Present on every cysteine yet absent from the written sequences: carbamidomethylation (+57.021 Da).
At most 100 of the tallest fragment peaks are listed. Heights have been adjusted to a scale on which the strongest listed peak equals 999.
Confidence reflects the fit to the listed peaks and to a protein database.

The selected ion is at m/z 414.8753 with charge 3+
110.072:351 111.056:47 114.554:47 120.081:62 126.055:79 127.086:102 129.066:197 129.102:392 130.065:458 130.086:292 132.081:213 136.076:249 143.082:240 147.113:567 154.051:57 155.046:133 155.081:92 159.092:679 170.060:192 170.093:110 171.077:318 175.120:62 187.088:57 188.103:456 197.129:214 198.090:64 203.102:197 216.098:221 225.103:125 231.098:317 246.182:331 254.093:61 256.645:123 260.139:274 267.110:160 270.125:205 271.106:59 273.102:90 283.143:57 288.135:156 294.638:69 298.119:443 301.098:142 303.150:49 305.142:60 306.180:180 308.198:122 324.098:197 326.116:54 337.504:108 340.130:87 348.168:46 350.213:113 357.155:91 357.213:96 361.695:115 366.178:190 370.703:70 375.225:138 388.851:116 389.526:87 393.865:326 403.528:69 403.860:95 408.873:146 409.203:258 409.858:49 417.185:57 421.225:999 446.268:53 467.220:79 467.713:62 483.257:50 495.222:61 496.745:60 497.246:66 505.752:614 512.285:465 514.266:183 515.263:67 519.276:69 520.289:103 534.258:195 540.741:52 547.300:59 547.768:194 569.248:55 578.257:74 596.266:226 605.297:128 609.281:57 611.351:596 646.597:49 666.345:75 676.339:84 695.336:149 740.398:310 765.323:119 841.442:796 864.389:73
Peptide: NTWTEVHEVK, almost certain
Mods: none; Theoretical neutral mass: 1241.6041 Da; Mass error: +0.0 ppm; Bond coverage: 8 of 9; Organism: Homo sapiens
Ion assignments: imm(H) (110.072); y1-H2O (129.102); y1-NH3 (130.086); y1 (147.113); imm(W) (159.092); a2 (188.103); b2-H2O (198.090); int TE-CO (203.102); b2 (216.098); int TE (231.098); y2 (246.182); y4²⁺ (256.645); int TW-CO (260.139); int HE (267.110); int TW-H2O (270.125); int TW (288.135); y5²⁺ (306.180); int EVH-H2O (348.168); y3-H2O (357.213); y6-H2O²⁺ (361.695); int EVH (366.178); y6²⁺ (370.703); y3 (375.225); p-H2O³⁺ (408.873); p-NH3³⁺ (409.203); y7²⁺ (421.225); int EVHE (495.222); y8-NH3²⁺ (505.752); y4 (512.285); y8²⁺ (514.266); y5 (611.351); y6 (740.398); y7 (841.442)

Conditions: The specimen is from Homo sapiens. Proteins were cut into peptides with trypsin. The spectra come from Orbitrap Exploris 480, and fragmentation was by HCD.